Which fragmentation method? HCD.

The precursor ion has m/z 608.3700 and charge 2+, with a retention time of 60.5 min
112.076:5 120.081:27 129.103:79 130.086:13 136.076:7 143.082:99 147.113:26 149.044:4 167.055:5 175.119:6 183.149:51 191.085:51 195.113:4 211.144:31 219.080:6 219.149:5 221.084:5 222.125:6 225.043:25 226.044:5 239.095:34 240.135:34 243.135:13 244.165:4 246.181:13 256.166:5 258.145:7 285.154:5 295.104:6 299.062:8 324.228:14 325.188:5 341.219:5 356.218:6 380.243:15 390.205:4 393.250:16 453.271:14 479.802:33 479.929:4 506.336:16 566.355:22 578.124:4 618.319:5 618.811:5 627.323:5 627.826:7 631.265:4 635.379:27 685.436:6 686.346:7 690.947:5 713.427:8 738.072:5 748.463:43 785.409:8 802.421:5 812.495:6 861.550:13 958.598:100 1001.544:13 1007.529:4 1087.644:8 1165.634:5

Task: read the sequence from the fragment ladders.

The precursor sits at m/z 608.3700 with charge 2+, so the neutral mass is 1214.725 Da.

Here is the y series, read from the C-terminus and starting from water plus a proton (19.018):
y1 147.113: +128.095 = K
y2 246.181: +99.068 = V
y3 393.250: +147.069 = F
y4 506.336: +113.086 = L/I
y5 635.379: +129.043 = E
y6 748.463: +113.084 = L/I
y7 861.550: +113.087 = L/I
y8 958.598: +97.048 = P
y9 1087.644: +129.046 = E
The gap from the last y ion to the whole peptide (MH+) is 128.09, which corresponds to K

Assigned peptide KEPLIELFVK, theoretical mass 1214.727 Da. The masses do not tell L from I, so that choice is not read from the ladders.

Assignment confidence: 99%
Identified fragments: Imm-F = 120.081, y1-H2O+ = 129.103, y1-NH3+ = 130.086, y1+ = 147.113, b2-H2O+ = 240.135, y2+ = 246.181, b2+ = 258.145, int. PLI = 324.228, int. LIE = 356.218, int. ELF = 390.205, y3+ = 393.250, int. EPLI = 453.271, y8++ = 479.802, y4+ = 506.336, int. PLIEL = 566.355, y5+ = 635.379, int. PLIELF = 713.427, y6+ = 748.463, y7+ = 861.550, y8+ = 958.598, y9+ = 1087.644